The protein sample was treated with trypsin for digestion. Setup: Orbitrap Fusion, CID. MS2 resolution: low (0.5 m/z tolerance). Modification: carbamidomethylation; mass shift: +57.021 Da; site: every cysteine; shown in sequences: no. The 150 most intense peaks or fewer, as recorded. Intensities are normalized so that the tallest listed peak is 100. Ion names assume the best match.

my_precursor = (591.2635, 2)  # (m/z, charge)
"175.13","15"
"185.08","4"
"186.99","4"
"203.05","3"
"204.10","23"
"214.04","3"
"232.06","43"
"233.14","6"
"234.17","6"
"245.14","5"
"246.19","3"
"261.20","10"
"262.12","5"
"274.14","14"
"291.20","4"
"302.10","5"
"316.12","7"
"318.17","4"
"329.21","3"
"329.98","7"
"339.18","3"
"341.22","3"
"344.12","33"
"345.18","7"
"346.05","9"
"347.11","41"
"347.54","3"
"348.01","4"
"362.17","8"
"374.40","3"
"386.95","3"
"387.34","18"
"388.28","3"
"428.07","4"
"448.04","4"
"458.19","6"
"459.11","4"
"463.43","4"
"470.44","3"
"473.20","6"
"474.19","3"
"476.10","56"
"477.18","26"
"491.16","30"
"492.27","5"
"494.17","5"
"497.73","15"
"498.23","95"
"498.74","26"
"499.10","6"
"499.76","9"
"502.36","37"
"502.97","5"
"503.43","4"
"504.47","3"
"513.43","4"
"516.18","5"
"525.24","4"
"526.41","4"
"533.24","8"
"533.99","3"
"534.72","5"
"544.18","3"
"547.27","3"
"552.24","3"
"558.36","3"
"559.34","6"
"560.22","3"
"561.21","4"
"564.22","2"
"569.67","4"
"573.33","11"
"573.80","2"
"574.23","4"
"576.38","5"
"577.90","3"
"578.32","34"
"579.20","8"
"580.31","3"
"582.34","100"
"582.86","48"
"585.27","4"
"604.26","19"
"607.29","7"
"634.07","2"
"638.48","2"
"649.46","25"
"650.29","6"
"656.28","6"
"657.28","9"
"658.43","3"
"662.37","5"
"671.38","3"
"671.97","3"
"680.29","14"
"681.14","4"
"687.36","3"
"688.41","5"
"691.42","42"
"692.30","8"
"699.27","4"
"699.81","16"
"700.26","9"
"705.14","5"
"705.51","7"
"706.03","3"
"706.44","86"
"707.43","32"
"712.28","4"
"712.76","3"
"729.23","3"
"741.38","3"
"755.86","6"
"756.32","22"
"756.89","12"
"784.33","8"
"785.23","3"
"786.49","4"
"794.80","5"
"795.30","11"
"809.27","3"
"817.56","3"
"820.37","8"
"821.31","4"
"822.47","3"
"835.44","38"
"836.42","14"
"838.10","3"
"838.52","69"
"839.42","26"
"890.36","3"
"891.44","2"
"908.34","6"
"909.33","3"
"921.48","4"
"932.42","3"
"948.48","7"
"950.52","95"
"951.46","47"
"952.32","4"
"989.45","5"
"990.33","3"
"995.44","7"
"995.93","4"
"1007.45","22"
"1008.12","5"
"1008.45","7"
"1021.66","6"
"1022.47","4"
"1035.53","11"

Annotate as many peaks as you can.
582.34 -> p-H2O++, 950.52 -> y8, 706.44 -> y6, 476.10 -> b4, 951.46 -> y8 13C, 232.06 -> b2, 347.11 -> b3, 835.44 -> y7, 502.36 -> y4, 707.43 -> y6 13C, 649.46 -> y5, 204.10 -> a2, 1007.45 -> b9, 387.34 -> y3, 175.13 -> y1, 680.29 -> b6, 274.14 -> y2, 836.42 -> y7 13C, 795.30 -> b7, 533.24 -> b5, 908.34 -> b8, 458.19 -> b4-H2O, 650.29 -> y5 13C, 989.45 -> b9-H2O, 688.41 -> y6-H2O, 681.14 -> b6 13C, 388.28 -> y3 13C, 890.36 -> b8-H2O, 909.33 -> b8 13C, 990.33 -> b9-H2O 13C, 329.21 -> b3-H2O

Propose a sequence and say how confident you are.
CADEGFDLVR (0.99)

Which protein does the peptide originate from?
4-hydroxy-3-methylbut-2-en-1-yl diphosphate synthase (ferredoxin), chloroplastic (AB1Y20_000361, A0AB34K8B9), residues 117 to 126.

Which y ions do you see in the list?
y1, y2, y3, y4, y5, y6, y7 and y8.

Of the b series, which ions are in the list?
b2, b3, b4, b5, b6, b7, b8 and b9.

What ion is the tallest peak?
That's p-H2O++ at m/z 582.34, in other words the whole peptide after loss of water.